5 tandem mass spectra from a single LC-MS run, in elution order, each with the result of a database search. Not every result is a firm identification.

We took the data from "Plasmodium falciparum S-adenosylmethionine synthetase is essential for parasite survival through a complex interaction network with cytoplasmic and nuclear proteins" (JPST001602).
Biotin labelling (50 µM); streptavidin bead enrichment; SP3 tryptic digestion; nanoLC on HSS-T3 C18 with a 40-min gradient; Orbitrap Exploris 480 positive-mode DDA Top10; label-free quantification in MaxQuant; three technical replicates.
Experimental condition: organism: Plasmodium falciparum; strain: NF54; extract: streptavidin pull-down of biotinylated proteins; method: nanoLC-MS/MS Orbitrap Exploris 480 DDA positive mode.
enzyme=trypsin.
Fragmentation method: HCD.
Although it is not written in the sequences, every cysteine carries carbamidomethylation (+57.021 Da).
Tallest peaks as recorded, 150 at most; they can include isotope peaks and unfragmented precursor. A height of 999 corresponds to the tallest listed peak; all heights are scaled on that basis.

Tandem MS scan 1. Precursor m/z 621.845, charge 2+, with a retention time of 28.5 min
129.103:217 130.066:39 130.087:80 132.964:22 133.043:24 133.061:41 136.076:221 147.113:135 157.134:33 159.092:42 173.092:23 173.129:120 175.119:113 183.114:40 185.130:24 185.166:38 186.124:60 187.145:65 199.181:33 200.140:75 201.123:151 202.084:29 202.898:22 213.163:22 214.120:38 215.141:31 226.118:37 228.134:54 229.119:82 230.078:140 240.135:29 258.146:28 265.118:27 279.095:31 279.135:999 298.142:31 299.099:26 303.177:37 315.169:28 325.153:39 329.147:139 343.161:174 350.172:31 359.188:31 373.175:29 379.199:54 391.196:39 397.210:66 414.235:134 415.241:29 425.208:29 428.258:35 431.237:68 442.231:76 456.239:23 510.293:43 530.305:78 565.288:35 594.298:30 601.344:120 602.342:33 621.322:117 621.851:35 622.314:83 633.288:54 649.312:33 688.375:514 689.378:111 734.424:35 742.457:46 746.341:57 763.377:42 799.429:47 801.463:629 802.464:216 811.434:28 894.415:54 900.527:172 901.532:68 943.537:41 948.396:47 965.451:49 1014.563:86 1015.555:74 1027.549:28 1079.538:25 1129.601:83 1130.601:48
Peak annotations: y1 = 175.119, a2 = 201.123, b2 = 229.119, SAV-H2O internal = 240.135, SAV internal = 258.146, y3 = 303.177, a3 = 315.169, b3-H2O = 325.153, N[+0.9840]NV internal = 329.147, b3 = 343.161, a4 = 414.235, a4 isotope = 415.241, b4-NH3 = 425.208, y4 = 431.237, b4 = 442.231, y5 = 530.305, y6 = 601.344, y6 isotope = 602.342, y7 = 688.375, y7 isotope = 689.378, y8 = 801.463, y8 isotope = 802.464, y9 = 900.527, y9 isotope = 901.532, y10 = 1014.563, y11 = 1129.601, y11 isotope = 1130.601
Match: LN[+0.9840]NVLSAVQGAR (secure)
Matched intensity: 45%; Cleavages seen: 10 of 11; Order taken from the database: G10-A11

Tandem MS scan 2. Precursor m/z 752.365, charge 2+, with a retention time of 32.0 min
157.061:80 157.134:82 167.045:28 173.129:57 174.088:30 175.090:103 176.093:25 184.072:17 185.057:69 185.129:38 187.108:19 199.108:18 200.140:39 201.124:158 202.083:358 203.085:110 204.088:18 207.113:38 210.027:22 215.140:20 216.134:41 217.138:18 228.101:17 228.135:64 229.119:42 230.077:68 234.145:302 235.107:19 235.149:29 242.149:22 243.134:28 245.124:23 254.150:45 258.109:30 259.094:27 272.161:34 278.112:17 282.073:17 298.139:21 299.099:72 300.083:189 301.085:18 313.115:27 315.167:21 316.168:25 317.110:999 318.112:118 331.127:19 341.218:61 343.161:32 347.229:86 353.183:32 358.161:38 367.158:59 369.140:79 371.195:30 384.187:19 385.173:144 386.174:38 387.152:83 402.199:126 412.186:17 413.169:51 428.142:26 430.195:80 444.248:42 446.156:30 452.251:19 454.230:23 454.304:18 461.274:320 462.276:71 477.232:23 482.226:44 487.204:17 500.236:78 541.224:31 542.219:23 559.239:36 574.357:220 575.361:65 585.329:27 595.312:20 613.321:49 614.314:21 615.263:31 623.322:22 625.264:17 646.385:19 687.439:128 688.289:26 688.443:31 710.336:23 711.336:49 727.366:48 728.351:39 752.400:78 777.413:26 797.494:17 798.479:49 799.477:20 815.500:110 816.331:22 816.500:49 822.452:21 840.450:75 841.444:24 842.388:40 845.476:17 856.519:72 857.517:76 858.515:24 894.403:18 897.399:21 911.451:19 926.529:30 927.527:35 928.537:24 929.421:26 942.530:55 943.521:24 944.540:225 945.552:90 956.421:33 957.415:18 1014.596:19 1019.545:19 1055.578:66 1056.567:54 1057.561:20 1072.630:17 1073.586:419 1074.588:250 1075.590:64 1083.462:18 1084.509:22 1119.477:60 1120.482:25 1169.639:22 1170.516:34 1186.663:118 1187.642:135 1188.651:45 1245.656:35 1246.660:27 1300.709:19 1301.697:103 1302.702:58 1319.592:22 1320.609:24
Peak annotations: a2 = 157.134, b2 = 185.129, b3-H2O = 254.150, b3 = 272.161, y7-NH3 2+ = 413.169, y4 = 477.232, y6 = 711.336, y7 = 842.388, y8 = 956.421, y9 = 1119.477, y9 isotope = 1120.482, y11 = 1319.592
Match: AISIYNMSFNDTK (favoured)

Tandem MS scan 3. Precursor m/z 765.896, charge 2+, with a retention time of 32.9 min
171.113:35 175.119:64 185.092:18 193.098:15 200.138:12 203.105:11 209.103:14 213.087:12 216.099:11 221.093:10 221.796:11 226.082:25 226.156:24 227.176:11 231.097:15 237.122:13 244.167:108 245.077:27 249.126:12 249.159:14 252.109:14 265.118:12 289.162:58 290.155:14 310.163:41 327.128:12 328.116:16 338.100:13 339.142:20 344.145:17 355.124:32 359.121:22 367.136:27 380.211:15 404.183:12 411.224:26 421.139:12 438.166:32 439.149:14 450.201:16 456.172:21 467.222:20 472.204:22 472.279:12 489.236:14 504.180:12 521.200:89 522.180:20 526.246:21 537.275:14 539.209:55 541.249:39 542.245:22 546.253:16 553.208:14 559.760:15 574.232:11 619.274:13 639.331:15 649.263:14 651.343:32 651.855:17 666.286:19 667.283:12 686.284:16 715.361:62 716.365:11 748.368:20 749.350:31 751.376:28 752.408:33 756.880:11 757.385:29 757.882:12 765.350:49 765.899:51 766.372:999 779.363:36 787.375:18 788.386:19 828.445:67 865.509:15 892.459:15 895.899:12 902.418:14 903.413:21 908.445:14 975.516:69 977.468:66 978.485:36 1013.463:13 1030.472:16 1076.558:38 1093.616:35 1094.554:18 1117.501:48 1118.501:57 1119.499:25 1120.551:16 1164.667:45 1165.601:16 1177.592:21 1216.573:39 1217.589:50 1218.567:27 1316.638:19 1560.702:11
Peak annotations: a3 = 339.142, b3 = 367.136, y3 = 411.224, b4-NH3 = 421.139, b4 = 438.166, y4 = 526.246, b5 = 553.208, y5 = 639.331, b6-NH3 = 649.263, b6 = 666.286, a7 = 751.376, y6 = 752.408, parent-H2O 2+ = 756.880, parent-NH3 2+ = 757.385, parent-NH3 2+ isotope = 757.882, parent 2+ = 765.899, b7 = 779.363, y7 = 865.509, b8 = 892.459, y9 = 1093.616, b10 = 1120.551, y10 = 1164.667
Match: NN[+0.9840]HADLILLDTYK (uncertain) or N[+0.9840]NHADLILLDTYK (outside chance)
The doubt is over which residue is modified.

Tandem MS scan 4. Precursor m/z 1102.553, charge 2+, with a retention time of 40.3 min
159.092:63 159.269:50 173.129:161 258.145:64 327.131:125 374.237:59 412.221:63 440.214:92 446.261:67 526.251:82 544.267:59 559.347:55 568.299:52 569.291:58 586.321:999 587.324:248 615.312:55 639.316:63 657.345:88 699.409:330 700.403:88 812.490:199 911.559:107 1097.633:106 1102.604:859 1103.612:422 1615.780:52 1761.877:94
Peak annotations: imm W = 159.092, a2 = 173.129, b3 = 258.145, PDN internal = 327.131, y3 = 374.237, LPDN internal = 440.214, y5-NH3 = 569.291, y5 = 586.321, y5 isotope = 587.324, y6 = 699.409, y7 = 812.490, y8 = 911.559, y9 = 1097.633, y14 = 1761.877
Match: SIGNAEEENYWVLLPDNLK (probable)
Matched intensity: 57%; Cleavages seen: 8 of 18; Order taken from the database: S1-G3, N4-A5, E6-Y10, P15-D16, N17-K19

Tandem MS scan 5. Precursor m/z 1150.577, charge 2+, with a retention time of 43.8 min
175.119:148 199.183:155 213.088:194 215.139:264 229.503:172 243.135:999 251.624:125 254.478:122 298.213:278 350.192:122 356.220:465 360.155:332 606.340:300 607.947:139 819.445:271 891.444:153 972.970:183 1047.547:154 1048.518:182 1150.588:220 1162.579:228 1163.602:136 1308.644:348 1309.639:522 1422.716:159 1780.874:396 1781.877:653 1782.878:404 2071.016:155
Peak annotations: y1 = 175.119, PD internal = 213.088, a2 = 215.139, b2 = 243.135, b3 = 356.220, PDF internal = 360.155, y5 = 606.340, y7 = 819.445, y15 2+ = 891.444, y16 2+ = 972.970, y9 = 1048.518, y10 = 1162.579, y11 = 1309.639, y12 = 1422.716, y15 = 1781.877, y15 isotope = 1782.878
Match: LEIYPDFIFNNN[+0.9840]NVGFINR (uncertain) or LEIYPDFIFN[+0.9840]NNNVGFINR (outside chance) or LEIYPDFIFNN[+0.9840]NNVGFINR (outside chance)
The doubt is over which residue is modified.